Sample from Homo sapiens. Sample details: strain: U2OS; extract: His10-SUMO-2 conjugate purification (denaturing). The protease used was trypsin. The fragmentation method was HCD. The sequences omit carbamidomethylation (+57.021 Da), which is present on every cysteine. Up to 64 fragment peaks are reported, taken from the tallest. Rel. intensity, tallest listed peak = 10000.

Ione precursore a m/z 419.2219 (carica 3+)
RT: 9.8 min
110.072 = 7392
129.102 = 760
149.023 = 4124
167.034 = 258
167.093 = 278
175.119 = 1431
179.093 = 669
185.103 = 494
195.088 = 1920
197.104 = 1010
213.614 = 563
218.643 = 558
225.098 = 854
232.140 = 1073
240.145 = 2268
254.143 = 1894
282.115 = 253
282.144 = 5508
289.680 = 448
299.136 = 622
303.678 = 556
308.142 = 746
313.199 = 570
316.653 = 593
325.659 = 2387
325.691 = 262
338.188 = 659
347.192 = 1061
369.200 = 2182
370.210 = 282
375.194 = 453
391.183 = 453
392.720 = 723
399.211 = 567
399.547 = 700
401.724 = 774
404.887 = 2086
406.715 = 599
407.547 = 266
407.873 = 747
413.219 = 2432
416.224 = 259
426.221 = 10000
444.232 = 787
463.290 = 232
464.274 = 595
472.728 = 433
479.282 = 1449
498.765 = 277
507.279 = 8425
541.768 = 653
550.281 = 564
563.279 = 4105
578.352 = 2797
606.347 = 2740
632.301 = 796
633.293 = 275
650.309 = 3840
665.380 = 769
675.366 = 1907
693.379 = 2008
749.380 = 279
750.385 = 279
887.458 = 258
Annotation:
m/z 175.119: y1+
m/z 232.140: y2+
m/z 369.200: y3+
m/z 185.103: y3++
m/z 426.221: y4+
m/z 213.614: y4++
m/z 563.279: y5+
m/z 282.144: y5++
m/z 650.309: y6+
m/z 325.659: y6++
m/z 749.380: y7+
m/z 375.194: y7++
m/z 550.281: y10++
m/z 313.199: b2+
m/z 507.279: b4+
m/z 254.143: b4++
m/z 606.347: b5+
m/z 303.678: b5++
m/z 693.379: b6+
m/z 347.192: b6++
m/z 887.458: b8+
m/z 444.232: b8++
m/z 632.301: y6-H2O+
m/z 316.653: y6-H2O++
m/z 541.768: y10-NH3++
m/z 675.366: b6-H2O+
m/z 338.188: b6-H2O++
m/z 406.715: b7-H2O++
m/z 129.102: a1+
m/z 479.282: a4+
m/z 578.352: a5+
m/z 665.380: a6+
m/z 413.219: precursor-H2O+++
m/z 167.093: internal GH-CO
m/z 195.088: internal GH
m/z 197.104: internal SH-CO
m/z 225.098: internal SH
m/z 110.072: imm H
Putative peptide: (carb)-LRGHVSHGHGR [99%]
Formula: C51H82N24O14 | Calculated mass: 1254.6442 Da | Share of listed intensity explained: 80% | Bond coverage: 9 of 10 | Protein: Large ribosomal subunit protein uL15 (RPL27A, P46776) | Location: 11-21 | Observed mass: 1254.644 Da | Order taken from the database: G3-H4